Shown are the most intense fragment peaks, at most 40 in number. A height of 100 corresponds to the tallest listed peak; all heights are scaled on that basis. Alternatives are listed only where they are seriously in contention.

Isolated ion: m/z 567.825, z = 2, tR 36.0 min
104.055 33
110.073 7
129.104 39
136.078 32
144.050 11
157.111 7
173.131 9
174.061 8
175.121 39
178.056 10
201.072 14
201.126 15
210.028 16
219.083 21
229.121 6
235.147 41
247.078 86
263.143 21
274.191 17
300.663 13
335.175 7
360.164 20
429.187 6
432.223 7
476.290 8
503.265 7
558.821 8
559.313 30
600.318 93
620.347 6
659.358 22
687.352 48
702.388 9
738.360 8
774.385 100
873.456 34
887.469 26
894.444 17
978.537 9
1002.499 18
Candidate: RYIPEITSR - 0.99
Modifications: none
Chemical formula: C50H83N15O15
Explained intensity: 18%
Bonds covered: 4 of 8
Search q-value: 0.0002
Source protein: DNA polymerase I (polA, A0A1D2LXK9)
Ion assignments:
| m/z | ion |
|---|---|
| 136.078 | imm Y |
| 157.111 | y1-H2O |
| 175.121 | y1 |
| 476.290 | y4 |
| 558.821 | p-H2O++ |
| 559.313 | p-NH3++ |
| 659.358 | b5 |
| 702.388 | y6 |
| 978.537 | y8 |
Looks chimeric with: MDLSSPAAADR (2+), giving b2 247.078, b3 360.164, y4 432.223, y5 503.265, y6 600.318, y7 687.352, y8 774.385, y9 887.469, y10 1002.499

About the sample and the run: Experimental condition: material: bacterial cells; medium: meat simulation medium; time: exponential growth phase. Enzyme used for proteolysis: trypsin. Acquisition: HCD on Q Exactive HF-X.